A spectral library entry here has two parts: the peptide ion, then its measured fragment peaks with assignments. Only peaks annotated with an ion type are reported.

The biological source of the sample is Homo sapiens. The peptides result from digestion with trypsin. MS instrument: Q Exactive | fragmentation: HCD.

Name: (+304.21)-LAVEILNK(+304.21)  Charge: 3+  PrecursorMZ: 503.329
x=717.447; int=100; assignment=b4,
x=489.336; int=71; assignment=b2,
x=588.404; int=55; assignment=b3,
x=565.363; int=47; assignment=y2,
x=418.299; int=36; assignment=b1,
x=451.320; int=28; assignment=y1,
x=102.055; int=19; assignment=imm E,
x=305.214; int=19; assignment=intact tag,
x=678.447; int=13; assignment=y3,
x=548.337; int=11; assignment=y2-NH3,
x=830.531; int=10; assignment=b5,
x=689.454; int=10; assignment=a4,
x=390.304; int=9; assignment=a1,
x=560.410; int=7; assignment=a3,
x=461.341; int=3; assignment=a2,
x=661.420; int=3; assignment=y3-NH3,
x=802.537; int=3; assignment=a5,
x=229.119; int=2; assignment=int VE,
x=228.134; int=1; assignment=int LN
Estimated probability: 0.99

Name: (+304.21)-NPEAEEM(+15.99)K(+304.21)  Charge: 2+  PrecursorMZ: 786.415
x=419.257; int=100; assignment=b1,
x=1089.574; int=45; assignment=y7-CH4SO,
x=754.416; int=40; assignment=precursor-CH4SO++,
x=305.214; int=33; assignment=intact tag,
x=391.262; int=29; assignment=a1,
x=451.320; int=26; assignment=y1,
x=645.351; int=22; assignment=b3,
x=845.431; int=21; assignment=b5,
x=534.356; int=20; assignment=y2-CH4SO,
x=716.389; int=18; assignment=b4,
x=974.474; int=18; assignment=b6,
x=663.400; int=18; assignment=y3-CH4SO,
x=863.481; int=15; assignment=y5-CH4SO,
x=792.442; int=10; assignment=y4-CH4SO
Estimated probability: 0.99